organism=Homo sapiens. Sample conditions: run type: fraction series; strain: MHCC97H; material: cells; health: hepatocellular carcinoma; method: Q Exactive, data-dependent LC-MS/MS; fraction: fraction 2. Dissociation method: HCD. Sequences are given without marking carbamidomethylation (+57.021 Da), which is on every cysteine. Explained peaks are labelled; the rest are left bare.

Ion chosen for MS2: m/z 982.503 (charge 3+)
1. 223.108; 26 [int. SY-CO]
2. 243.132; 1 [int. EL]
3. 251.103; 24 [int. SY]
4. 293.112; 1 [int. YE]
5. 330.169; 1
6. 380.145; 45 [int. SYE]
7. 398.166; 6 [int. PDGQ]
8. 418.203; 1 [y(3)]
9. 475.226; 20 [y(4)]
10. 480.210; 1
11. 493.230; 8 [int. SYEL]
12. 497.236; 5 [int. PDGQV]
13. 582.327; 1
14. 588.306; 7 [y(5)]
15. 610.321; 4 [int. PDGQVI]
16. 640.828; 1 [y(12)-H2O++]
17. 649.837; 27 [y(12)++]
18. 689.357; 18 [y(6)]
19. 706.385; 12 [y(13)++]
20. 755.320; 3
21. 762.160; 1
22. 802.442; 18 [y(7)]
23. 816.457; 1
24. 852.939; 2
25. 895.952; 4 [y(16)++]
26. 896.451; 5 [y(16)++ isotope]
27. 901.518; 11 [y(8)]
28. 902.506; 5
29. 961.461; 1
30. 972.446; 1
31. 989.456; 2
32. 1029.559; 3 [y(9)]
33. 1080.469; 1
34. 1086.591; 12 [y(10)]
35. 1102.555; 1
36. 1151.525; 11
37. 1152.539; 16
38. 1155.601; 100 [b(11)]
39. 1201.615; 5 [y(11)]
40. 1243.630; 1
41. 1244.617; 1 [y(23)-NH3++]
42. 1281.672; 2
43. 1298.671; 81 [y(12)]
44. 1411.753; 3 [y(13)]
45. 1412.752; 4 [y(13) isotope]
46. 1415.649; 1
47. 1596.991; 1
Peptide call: (carb)-VRAAASSSPERSYELPDGQVITIGNER
P(correct): 90%
Bonds covered: 12 of 26; Protein match: Beta-actin-like protein 2 (ACTBL2, Q562R1); Protein positions: 229-255; Order taken from the database: V1-R11, S12-E14, N25-R27